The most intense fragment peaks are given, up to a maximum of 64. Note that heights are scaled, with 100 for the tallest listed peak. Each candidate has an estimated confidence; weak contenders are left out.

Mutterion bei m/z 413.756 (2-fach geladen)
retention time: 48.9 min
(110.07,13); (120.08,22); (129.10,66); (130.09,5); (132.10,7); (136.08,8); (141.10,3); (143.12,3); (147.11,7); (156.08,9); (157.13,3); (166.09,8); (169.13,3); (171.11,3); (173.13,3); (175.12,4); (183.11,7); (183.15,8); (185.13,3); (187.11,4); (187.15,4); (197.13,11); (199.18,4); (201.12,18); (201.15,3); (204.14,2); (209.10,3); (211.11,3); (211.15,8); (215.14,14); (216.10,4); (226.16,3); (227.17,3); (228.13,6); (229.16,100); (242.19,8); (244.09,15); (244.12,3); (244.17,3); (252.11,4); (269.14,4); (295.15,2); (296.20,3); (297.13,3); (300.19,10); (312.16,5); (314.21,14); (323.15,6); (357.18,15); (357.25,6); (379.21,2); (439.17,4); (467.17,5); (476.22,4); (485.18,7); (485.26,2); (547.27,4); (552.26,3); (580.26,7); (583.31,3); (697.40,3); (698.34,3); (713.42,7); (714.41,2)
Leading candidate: INELKPI
P(correct): 80%
Other possibilities: INELKPL (prob. 15%)
Observed mass: 825.497 Da
Fragment ions for the leading candidate: 132.10 = y(1) | 229.16 = y(2) | 357.25 = y(3) | 300.19 = y(5)(2+) | 713.42 = y(6) | 228.13 = b(2) | 357.18 = b(3) | 211.15 = y(2)-H2O | 211.11 = b(2)-NH3

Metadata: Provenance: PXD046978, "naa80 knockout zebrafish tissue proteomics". Taxon: Danio rerio. Zebrafish carrying CRISPR knockout alleles of naa80, the actin N-terminal acetyltransferase, were used to test whether Naa80 acetylates actins in vivo. Skeletal muscle, heart and gut from wild-type, heterozygous and homozygous (two allele) adult fish were analysed by shotgun proteomics to read actin N-terminal acetylation status. Sample details: material: gut; genotype: wild type. Cleavage enzyme: trypsin. Setup: Orbitrap Exploris 480, HCD.